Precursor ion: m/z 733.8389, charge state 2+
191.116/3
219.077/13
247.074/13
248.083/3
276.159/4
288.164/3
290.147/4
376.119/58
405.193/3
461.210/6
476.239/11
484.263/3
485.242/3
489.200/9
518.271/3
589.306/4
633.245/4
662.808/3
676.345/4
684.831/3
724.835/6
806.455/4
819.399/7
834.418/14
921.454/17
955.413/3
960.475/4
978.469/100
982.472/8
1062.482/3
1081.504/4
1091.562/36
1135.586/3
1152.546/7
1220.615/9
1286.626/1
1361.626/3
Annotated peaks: 219.08 = a2, 247.07 = b2, 276.16 = y2, 376.12 = b3, 405.19 = y3, 476.24 = y4, 489.20 = b4, 633.25 = b6, 676.35 = y6, 724.84 = parent-H2O++, 834.42 = y8, 921.45 = y9, 960.48 = y10-H2O, 978.47 = y10, 1062.48 = b11, 1091.56 = y11, 1220.62 = y12
Peptide matches:
* DMEIGSGTSIAEEK 0.99
Mass error: +1.8 ppm
Explained intensity: 80%
Bonds covered: 9 of 13
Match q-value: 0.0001
From protein: Xaa-Pro aminopeptidase (CEY00_Acc00967, A0A2R6S2G8)
Location: 281-294
Stretches of unproven order: D1-M2, G7-T8, S9-I10, E13-K14

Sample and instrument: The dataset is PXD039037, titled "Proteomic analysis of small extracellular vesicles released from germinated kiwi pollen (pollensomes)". The sample originates from Actinidia chinensis. Sample details: material: extracellular vesicles from pollen; treatment: germinated pollen; medium: germination medium (10% sucrose, boric acid, calcium nitrate). Digestion of the proteins employed trypsin. Analysis was carried out on TripleTOF 6600.